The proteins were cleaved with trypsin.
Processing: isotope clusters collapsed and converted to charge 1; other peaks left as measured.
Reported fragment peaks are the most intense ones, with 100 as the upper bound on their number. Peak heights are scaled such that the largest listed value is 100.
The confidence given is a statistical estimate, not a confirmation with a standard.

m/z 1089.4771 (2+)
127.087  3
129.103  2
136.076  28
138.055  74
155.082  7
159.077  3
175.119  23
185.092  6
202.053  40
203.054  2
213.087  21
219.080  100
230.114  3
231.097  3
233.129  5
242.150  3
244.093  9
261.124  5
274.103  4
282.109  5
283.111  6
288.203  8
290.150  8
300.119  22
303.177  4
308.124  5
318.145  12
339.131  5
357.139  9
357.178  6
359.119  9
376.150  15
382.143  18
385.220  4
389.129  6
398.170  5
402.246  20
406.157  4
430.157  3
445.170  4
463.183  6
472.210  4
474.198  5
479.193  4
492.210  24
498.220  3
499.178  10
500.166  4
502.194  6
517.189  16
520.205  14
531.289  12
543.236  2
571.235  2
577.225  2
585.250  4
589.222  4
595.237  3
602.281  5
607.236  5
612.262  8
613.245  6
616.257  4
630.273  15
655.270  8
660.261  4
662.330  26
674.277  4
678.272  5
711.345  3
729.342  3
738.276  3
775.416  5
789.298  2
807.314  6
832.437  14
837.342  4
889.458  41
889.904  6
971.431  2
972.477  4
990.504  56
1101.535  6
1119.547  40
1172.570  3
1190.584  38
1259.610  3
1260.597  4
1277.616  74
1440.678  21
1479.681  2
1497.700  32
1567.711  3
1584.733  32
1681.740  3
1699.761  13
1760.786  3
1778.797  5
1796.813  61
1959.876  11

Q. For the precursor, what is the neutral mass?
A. 2176.940 Da. Working: subtract the proton mass 1.00728 from the m/z, then multiply by 2.

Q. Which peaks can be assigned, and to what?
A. 136.076 immonium Y, 155.082 b2-CH4SO, 159.077 internal SA, 175.119 y1, 185.092 internal PD-CO, 213.087 internal PD, 219.080 b2, 231.097 internal ET, 233.129 internal YP-CO, 244.093 internal EN, 261.124 internal YP, 282.109 internal PDS-H2O, 288.203 y2, 300.119 internal PDS, 308.124 internal SGY, 318.145 b3-CH4SO, 357.139 internal PDSG, 357.178 internal ENL, 376.150 internal YPD, 382.143 b3, 385.220 y3-NH3, 402.246 y3, 463.183 internal YPDS, 479.193 b4, 520.205 internal PDSGY, 531.289 y4, 607.236 internal PDSGYS, 662.330 y5, 674.277 b7-CH4SO, 738.276 b7, 775.416 y6, 832.437 y7, 837.342 b8-CH4SO, 889.458 y8, 889.904 y17-H2O++, 971.431 y18-H2O++, 990.504 y9, 1101.535 y10-H2O, 1119.547 y10, 1172.570 y11-H2O, 1190.584 y11, 1259.610 y12-H2O, 1260.597 y12-NH3, 1277.616 y12, 1440.678 y13, 1479.681 y14-H2O, 1497.700 y14, 1567.711 y15-NH3, 1584.733 y15, 1681.740 y16-H2O, 1699.761 y16, 1778.797 y17-H2O, 1796.813 y17, 1959.876 y18

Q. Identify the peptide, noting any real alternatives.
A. AM(ox)YPDSGYSAETGGIMENLR [near certain]